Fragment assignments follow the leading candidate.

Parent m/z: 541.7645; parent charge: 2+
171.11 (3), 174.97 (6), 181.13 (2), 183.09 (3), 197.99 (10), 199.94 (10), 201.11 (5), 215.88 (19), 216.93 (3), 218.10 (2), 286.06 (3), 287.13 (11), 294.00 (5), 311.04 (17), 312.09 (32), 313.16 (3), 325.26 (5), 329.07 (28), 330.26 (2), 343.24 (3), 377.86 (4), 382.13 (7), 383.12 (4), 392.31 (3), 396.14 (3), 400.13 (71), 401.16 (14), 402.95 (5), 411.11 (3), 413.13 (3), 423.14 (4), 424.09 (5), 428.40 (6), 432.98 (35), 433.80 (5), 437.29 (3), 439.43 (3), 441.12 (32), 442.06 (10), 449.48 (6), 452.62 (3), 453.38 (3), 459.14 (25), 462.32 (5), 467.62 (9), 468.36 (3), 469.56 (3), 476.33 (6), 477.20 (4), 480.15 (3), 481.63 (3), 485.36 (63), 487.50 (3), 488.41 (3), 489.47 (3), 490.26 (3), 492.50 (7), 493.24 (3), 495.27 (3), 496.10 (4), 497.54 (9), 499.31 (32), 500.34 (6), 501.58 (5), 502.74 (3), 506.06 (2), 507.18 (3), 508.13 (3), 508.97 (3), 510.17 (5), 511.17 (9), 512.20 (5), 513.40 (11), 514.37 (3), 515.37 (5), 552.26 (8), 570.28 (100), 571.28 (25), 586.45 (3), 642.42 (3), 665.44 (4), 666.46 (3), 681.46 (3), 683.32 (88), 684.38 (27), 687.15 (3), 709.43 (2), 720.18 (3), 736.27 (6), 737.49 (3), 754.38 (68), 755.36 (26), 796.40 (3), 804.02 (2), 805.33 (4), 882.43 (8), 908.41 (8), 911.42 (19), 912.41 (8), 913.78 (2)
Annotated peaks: 441.12: y3, 570.28: y4, 683.32: y5, 754.38: y6, 882.43: y7, 485.36: y8++, 329.07: b3, 400.13: b4, 908.41: b8, 423.14: y3-H2O, 552.26: y4-H2O, 183.09: b2-H2O, 311.04: b3-H2O, 382.13: b4-H2O, 495.27: b5-H2O, 312.09: y2 or b3-NH3, 401.16: b4 iso1, 442.06: y3 iso1, 571.28: y4 iso1, 684.38: y5 iso1, 755.36: y6 iso1
Putative IDs: {"[Acetyl]-ASQAIEEHR": 0.99}
Elemental formula: C44H71N15O17
Theoretical neutral mass: 1081.5152 Da
Precursor mass error: -0.7 ppm
Matched intensity: 59%
Cleavages seen: 7 of 8
Precursor neutral mass: 1081.514 Da
Order not fixed by the main ion series: E7-H8

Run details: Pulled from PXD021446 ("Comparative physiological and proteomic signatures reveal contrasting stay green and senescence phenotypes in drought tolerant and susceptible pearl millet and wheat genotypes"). The study's record names Triticum aestivum and [Pennisetum] glaucum subsp. monodii. Proteins were digested with trypsin. Measured on LTQ Orbitrap Elite (CID). Low-resolution MS/MS; allow 0.5 m/z on fragment masses.